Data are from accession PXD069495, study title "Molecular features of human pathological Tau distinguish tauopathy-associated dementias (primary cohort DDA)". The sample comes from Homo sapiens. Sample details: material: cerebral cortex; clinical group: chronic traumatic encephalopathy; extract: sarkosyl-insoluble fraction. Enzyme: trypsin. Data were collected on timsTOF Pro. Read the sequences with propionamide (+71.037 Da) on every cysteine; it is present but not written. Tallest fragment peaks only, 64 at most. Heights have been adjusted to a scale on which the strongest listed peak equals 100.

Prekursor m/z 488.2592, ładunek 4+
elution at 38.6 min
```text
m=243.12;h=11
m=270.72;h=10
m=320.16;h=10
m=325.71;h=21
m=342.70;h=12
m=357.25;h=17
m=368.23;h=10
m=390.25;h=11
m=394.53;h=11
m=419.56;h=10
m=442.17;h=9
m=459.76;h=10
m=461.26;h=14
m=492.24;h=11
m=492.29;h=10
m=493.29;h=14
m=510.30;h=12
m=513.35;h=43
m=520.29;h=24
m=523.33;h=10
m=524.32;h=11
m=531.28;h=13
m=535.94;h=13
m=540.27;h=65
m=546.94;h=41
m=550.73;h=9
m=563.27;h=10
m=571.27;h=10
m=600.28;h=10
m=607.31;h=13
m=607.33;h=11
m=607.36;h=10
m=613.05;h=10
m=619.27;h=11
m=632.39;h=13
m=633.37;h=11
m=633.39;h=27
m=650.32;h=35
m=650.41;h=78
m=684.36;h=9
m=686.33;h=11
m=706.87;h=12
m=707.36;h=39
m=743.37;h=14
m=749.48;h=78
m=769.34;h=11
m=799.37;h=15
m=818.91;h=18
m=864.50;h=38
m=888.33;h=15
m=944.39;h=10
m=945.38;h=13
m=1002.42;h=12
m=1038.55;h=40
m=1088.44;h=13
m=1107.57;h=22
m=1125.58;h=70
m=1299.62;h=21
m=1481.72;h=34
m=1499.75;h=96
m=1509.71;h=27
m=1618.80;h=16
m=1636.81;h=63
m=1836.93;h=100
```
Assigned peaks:
ion	m/z
y(15)	1836.93
y(12)	1499.75
y(6)	749.48
y(5)	650.41
y(9)	1125.58
y(13)	1636.81
y(4)	513.35
y(8)	1038.55
y(7)	864.50
y(10)++	650.32
y(12)-H2O	1481.72
y(5)-NH3	633.39
b(5)-H2O	520.29
y(9)-H2O	1107.57
y(10)	1299.62
y(5)++	325.71
y(13)++	818.91
y(3)	357.25
y(13)-H2O	1618.80
y(11)++	706.87
b(6)-H2O	633.37
Proposed peptide: LSLHSLCSCDVHRPLK
Certainty: almost certain
Modifications: only the fixed ones; Elemental formula: C83H140N26O24S2; Explained intensity: 58%; Bond coverage: 12 of 15; Source protein: Copine-6 (CPNE6, O95741); Position in protein: 209-224; Protein's organism: Homo sapiens; Observed mass: 1949.008 Da; Order not fixed by the main ion series: S2-L3, P14-K16